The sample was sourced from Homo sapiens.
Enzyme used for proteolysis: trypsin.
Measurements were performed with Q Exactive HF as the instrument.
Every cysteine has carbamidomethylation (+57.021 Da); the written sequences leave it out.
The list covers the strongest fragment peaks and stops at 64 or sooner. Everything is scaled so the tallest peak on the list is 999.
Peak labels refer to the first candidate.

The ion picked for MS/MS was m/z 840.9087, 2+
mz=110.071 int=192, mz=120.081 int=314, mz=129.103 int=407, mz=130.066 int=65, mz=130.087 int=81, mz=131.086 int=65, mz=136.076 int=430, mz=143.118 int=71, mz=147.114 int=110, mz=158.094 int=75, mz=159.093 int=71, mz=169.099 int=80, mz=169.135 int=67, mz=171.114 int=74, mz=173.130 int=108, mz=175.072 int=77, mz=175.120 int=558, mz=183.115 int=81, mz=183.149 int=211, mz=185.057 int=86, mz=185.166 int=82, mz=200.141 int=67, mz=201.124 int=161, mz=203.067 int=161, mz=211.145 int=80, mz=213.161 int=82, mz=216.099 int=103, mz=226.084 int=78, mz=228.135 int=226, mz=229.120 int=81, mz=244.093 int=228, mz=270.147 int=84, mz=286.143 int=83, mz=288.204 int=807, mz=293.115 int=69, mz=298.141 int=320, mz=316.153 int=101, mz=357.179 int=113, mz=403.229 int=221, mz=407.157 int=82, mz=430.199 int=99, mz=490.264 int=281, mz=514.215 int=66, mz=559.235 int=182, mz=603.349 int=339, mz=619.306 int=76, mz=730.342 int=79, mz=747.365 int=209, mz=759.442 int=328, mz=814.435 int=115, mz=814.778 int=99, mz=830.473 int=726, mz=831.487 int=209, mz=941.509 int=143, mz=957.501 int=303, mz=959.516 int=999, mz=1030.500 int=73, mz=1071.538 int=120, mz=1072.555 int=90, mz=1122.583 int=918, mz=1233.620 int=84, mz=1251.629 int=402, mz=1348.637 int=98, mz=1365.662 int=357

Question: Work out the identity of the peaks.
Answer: 175.120 y1 +R | 288.204 y2 +L | 403.229 y3 +D | 490.264 y4 +S | 603.349 y5 +L | 759.442 y6 +K(fo) | 830.473 y7 +A | 959.516 y8 +E | 1122.583 y9 +Y | 1251.629 y10 +E | 1365.662 y11 +N | 203.067 b2 +DS | 316.153 b3 +L | 430.199 b4 +N | 559.235 b5 +E | 158.094 y1-NH3 | 941.509 y8-H2O | 1233.620 y10-H2O | 1348.637 y11-NH3 | 185.057 b2-H2O | 298.141 b3-H2O | 175.072 a2 | 173.130 SL-CO internal | 183.115 SL-H2O internal | 200.141 LN-CO internal | 201.124 SL internal | 216.099 NE-CO internal | 226.084 NE-H2O internal | 228.135 LN internal | 229.120 DL internal | 244.093 NE internal | 293.115 EY internal | 357.179 LNE internal | 407.157 NEY internal | 136.076 immonium Y

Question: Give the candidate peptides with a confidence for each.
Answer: DSLNEYEAK(fo)LSDLR
Confidence in the match: 90%

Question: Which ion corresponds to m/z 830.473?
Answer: What appears at m/z 830.473 is y7, namely the last 7 residues (AKLSDLR), charge 1+.

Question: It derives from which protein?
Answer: Laminin subunit alpha-3 (LAMA3, Q16787), residues 2026 to 2039.

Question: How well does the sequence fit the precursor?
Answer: The calculated m/z equals 840.9074; accordingly, the error equals +1.5 ppm.

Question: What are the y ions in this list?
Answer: y1, y2, y3, y4, y5, y6, y7, y8, y9, y10 and y11.